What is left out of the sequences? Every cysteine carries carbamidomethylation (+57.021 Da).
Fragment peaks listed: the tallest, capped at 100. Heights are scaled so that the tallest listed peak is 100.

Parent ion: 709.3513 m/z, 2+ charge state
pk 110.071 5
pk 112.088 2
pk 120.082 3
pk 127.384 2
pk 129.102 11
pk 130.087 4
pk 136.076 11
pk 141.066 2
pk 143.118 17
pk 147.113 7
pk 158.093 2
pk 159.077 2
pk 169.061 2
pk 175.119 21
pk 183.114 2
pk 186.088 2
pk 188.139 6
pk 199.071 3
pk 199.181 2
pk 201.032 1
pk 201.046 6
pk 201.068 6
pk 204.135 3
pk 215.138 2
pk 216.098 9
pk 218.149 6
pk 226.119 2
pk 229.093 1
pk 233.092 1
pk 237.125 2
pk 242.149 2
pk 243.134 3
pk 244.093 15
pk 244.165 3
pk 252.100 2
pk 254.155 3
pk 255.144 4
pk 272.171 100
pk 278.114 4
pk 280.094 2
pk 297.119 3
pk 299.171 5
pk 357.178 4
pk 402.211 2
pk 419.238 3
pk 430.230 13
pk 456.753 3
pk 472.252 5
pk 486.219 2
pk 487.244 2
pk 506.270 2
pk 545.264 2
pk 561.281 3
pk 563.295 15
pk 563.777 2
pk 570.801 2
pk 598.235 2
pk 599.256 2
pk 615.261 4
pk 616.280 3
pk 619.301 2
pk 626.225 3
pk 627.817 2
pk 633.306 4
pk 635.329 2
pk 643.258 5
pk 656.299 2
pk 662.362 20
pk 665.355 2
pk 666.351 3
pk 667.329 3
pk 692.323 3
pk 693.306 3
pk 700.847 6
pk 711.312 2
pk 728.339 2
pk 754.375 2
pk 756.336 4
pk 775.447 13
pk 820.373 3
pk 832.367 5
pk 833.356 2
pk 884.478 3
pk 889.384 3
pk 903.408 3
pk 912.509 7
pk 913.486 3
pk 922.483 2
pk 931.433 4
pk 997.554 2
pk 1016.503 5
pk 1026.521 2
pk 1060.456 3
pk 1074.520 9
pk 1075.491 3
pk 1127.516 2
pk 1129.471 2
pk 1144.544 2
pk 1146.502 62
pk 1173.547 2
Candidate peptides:
  YNNNHIVGSPFR: confident, 98%
Elemental formula: C63H92N20O18; Theoretical neutral mass: 1416.6898 Da; Precursor error: -1.3 ppm; Intensity explained: 25%; Backbone bonds with an ion: 9 of 11; Source protein: Calponin-homology (CH) domain-containing protein (GEV33_006062, A0A8J6HDC3); Residues: 2495-2506; Measured neutral mass: 1416.688 Da; Order not shown by the fragments: P10-F11
Fragment ions: 110.071: immonium H, 112.088: immonium R-17, 120.082: immonium F, 136.076: immonium Y, 158.093: y1-17, 175.119: y1, 278.114: b2, 402.211: y3-17, 419.238: y3, 456.753: y8(2+), 506.270: y4, 563.295: y5, 570.801: y10(2+), 615.261: a5, 619.301: y11-17(2+), 626.225: b5-17, 627.817: y11(2+), 643.258: b5, 662.362: y6, 700.847: precursor-17(2+), 756.336: b6, 775.447: y7, 912.509: y8

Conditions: Taxon: Tenebrio molitor. The peptides come from proteins digested with trypsin. Fragmentation: HCD; instrument: Q Exactive HF.